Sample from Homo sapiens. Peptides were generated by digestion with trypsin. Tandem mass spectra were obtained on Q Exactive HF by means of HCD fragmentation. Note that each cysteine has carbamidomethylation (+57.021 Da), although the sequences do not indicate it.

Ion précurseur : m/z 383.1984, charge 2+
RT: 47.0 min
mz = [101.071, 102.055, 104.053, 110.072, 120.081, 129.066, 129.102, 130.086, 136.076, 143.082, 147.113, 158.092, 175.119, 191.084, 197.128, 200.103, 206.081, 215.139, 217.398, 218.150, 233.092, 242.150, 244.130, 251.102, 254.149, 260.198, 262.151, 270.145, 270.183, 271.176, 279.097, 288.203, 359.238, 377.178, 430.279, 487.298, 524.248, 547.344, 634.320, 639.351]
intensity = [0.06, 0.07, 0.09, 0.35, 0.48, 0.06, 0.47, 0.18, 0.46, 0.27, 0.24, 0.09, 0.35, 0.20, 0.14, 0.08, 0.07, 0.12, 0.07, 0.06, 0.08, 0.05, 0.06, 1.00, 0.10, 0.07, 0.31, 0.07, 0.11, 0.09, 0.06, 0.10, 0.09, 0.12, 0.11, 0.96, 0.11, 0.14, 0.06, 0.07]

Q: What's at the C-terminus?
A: R (arginine).

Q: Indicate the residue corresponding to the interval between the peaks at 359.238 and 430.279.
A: Taking the difference yields 71.041, in agreement with alanine (A), residue mass 71.037.

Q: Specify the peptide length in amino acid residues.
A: 7 amino acid residues.

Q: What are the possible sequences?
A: DYGAALR
How sure: very strong

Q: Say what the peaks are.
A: 101.071 [internal-GA-CO] | 129.066 [internal-GA] | 136.076 [imm(Y)] | 143.082 [internal-AA] | 158.092 [y1-NH3] | 175.119 [y1] | 200.103 [internal-GAA] | 251.102 [a2] | 271.176 [y2-NH3] | 279.097 [b2] | 288.203 [y2] | 359.238 [y3] | 430.279 [y4] | 487.298 [y5]

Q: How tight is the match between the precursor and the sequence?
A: The deviation from the calculated m/z of 383.1981 is +0.7 ppm.

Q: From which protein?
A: Protein tweety homolog 1 (TTYH1, Q9H313), residues 376 to 382.

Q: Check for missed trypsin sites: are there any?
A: No, none.